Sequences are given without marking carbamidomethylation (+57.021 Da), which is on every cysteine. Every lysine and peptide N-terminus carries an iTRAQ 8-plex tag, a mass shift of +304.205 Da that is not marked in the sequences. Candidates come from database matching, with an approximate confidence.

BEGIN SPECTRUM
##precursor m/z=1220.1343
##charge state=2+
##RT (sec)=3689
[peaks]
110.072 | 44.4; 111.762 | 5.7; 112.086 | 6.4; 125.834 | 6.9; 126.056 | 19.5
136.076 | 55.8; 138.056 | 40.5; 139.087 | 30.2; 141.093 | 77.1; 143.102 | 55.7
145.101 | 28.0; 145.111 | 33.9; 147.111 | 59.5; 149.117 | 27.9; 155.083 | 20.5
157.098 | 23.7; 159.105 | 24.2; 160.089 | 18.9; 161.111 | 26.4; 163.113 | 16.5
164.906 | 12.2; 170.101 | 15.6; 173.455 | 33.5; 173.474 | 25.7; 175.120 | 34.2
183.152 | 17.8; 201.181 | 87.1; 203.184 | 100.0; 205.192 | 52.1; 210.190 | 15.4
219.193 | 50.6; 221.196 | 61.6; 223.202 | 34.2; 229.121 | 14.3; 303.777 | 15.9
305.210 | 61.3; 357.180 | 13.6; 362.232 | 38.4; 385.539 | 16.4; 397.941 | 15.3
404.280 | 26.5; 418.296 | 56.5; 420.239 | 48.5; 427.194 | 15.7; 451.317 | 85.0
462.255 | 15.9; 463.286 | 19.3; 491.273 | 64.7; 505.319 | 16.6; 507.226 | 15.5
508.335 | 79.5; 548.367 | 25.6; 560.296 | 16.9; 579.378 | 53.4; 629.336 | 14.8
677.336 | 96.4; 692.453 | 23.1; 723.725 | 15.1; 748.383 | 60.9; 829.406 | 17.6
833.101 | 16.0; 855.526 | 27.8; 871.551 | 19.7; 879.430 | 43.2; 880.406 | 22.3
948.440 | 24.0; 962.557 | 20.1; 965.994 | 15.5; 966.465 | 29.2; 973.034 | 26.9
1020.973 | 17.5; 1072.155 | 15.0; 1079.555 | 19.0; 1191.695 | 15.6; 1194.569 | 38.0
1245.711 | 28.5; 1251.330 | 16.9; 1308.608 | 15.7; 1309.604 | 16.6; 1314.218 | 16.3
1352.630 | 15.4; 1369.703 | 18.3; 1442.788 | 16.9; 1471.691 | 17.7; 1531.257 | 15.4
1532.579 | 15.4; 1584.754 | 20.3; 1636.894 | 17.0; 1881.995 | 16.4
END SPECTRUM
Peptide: GEADAMSLDGGYIYIAGK
Est. probability: 0.60
Alternatives: GEADAMSLDGGYLYIAGK [0.35]
I/L variants: identical fragment masses.
Neutral mass: 2438.254 Da
What each peak is for the leading candidate: Y immonium at 136.076 | b1 at 362.232 | y1 at 451.317 | a2 at 463.286 | b2 at 491.273 | y2 at 508.335 | y3 at 579.378 | b4 at 677.336 | y4 at 692.453 | b5 at 748.383 | y5 at 855.526 | b6 at 879.430 | b7-H2O at 948.440 | y16-H2O++ at 965.994 | b7 at 966.465 | b8 at 1079.555 | b9 at 1194.569 | y9 at 1245.711 | b11 at 1308.608 | b11 M+1 at 1309.604 | b12 at 1471.691 | b13 at 1584.754

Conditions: Sampled organism(s): Sus scrofa domesticus. The sample: run type: fraction series; strain: Duroc x Landrace x Large White crossbred; material: longissimus dorsi skeletal muscle; multiplexed diets: control (1.31% lysine), lysine deficiency (0.83% lysine), lysine rescue, pooled reference; fraction: 14. Digestion enzyme: trypsin. Tandem mass spectra were obtained on Orbitrap Fusion by means of HCD fragmentation.